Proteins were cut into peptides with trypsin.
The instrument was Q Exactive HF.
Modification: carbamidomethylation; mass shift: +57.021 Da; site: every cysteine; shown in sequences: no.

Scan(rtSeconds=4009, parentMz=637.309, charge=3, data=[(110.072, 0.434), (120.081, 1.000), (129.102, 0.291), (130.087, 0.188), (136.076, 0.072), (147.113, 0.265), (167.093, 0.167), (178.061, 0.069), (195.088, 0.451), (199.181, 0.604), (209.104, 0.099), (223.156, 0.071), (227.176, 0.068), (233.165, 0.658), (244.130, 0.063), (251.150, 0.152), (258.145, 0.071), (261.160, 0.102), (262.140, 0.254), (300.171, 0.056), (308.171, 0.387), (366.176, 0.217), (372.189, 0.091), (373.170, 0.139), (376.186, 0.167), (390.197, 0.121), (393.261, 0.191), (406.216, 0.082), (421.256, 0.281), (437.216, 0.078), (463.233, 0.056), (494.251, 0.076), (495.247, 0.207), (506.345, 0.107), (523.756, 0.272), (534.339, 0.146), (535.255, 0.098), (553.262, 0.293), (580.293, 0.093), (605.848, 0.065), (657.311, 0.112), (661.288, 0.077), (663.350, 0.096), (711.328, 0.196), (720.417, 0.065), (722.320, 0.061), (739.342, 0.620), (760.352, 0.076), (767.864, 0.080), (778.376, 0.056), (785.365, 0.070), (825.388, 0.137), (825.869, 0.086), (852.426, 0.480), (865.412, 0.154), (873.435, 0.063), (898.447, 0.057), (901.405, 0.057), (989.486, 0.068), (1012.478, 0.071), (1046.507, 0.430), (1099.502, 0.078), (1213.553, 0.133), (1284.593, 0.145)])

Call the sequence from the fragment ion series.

The neutral mass calculated from the precursor m/z 637.309 and charge 3+ is 1908.905 Da.

Reading from the C-terminal end, the y series starts at water plus a proton (19.018):
y1 147.113: +128.095 = K
y3 406.216: +259.103 = a gap consistent with C(+57.02) + V, or M + Q
y4 535.255: +129.039 = E
y5 663.350: +128.095 = K
y6 778.376: +115.026 = D
y7 865.412: +87.036 = S
y8 1012.478: +147.066 = F
y9 1099.502: +87.024 = S
y10 1213.553: +114.051 = N
y11 1284.593: +71.040 = A
MH+ - last y ion: 625.32 = a gap, left open

We read the b series from the N-terminus, starting from a proton (1.007):
b2 261.160: +260.153 = a gap consistent with F + L/I
b3 376.186: +115.026 = D
b ion 898.447: +522.261 = a gap, left open

b 376.186 plus y 1284.593 differs from the neutral mass plus two protons by 250.14 = a gap consistent with H + L/I

Reading, N- to C-terminus: {260.153}D{250.14}ANSFSDKE{259.103}K (unresolved stretches are given as masses).

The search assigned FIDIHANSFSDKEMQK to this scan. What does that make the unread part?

260.153 Da is FI, whose residues add up to 260.152.
250.14 Da is IH, whose residues add up to 250.143.
259.103 Da is MQ, whose residues add up to 259.099.
Its calculated mass is 1908.904 Da, and the precursor gives 1908.905.

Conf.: 0.99
Matched peaks: 147.113 y(1) +K, 406.216 y(3) +MQ, 535.255 y(4) +E, 663.350 y(5) +K, 778.376 y(6) +D, 865.412 y(7) +S, 1012.478 y(8) +F, 1099.502 y(9) +S, 1213.553 y(10) +N, 1284.593 y(11) +A, 711.328 y(12) 2+ +H, 767.864 y(13) 2+ +I, 825.388 y(14) 2+ +D, 261.160 b(2) +FI, 376.186 b(3) +D, 898.447 b(8), 129.102 y(1)-H2O, 130.087 y(1)-NH3, 258.145 y(2)-NH3, 233.165 a(2), 366.176 int. DIH, 373.170 int. DKE, 437.216 int. DIHA, 110.072 immonium H, 120.081 immonium F